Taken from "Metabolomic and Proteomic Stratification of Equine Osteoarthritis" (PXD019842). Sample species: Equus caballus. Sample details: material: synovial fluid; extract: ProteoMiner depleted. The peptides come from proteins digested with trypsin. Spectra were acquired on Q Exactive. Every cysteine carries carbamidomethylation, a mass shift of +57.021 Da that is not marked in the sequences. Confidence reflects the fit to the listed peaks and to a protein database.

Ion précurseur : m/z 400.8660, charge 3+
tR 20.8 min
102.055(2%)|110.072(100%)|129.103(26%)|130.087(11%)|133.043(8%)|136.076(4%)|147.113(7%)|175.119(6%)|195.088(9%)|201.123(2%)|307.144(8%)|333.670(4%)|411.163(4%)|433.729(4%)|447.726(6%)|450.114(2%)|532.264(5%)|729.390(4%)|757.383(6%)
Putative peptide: HGDTVRVECK - high
Mods: only the fixed ones; Calculated mass: 1199.5717 Da; Precursor mass error: +3.7 ppm; From protein: Coagulation factor XIII B chain (F13B, A0A9L0S2P1); Position in protein: 348-357; Species: Equus caballus; Observed mass: 1199.576 Da
What each peak is: 102.055 [immonium E], 110.072 [immonium H], 129.103 [y1-H2O], 130.087 [y1-NH3], 133.043 [immonium C(cam)], 147.113 [y1], 195.088 [b2], 201.123 [int. TV], 307.144 [y2], 333.670 [b6++], 411.163 [b4], 447.726 [b8++], 532.264 [y9++]